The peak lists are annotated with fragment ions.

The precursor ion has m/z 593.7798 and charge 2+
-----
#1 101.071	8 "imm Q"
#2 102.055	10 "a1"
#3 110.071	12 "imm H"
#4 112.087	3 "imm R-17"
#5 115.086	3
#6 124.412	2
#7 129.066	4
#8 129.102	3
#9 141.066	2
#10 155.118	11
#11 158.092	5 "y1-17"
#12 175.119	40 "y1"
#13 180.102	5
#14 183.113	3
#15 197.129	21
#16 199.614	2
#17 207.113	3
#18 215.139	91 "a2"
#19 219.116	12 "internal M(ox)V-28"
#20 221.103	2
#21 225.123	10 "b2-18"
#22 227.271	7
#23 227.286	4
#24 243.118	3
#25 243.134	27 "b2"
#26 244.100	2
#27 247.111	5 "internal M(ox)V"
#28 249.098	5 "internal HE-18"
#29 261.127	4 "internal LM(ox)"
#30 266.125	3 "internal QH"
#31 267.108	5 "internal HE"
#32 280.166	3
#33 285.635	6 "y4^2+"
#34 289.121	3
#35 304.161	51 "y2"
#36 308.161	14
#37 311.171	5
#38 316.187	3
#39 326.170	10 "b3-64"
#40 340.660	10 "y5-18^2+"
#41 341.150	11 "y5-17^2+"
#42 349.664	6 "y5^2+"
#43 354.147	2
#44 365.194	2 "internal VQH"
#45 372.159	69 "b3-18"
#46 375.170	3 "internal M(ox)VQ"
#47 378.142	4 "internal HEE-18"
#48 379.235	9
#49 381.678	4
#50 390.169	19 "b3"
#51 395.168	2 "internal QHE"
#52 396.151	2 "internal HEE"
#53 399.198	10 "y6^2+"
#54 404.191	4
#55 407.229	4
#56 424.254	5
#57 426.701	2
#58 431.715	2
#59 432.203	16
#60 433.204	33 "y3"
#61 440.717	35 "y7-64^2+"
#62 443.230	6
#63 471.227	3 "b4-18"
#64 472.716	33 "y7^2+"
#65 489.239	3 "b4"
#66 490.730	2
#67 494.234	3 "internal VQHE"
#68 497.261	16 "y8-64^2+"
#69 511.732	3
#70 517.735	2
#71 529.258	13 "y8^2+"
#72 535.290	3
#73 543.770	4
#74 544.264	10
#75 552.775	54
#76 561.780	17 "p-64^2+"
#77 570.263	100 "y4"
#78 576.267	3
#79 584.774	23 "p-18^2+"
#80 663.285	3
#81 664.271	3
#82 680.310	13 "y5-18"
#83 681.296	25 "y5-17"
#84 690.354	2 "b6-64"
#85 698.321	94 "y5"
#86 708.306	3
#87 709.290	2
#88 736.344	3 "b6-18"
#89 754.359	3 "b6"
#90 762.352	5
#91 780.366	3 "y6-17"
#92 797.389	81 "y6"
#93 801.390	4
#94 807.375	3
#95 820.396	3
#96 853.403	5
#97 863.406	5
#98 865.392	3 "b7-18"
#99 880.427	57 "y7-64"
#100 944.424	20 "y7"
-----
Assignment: ELM(ox)VQHEER (firm, 99%)
Modified residues: oxidation on M3
Formula: C48H79N15O18S
Monoisotopic mass: 1185.5448 Da
Precursor error: +0.2 ppm
Explained intensity: 79%
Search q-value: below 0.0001
Stretches of unproven order: none

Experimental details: Protease for the digest: trypsin. Fragmentation technique: HCD.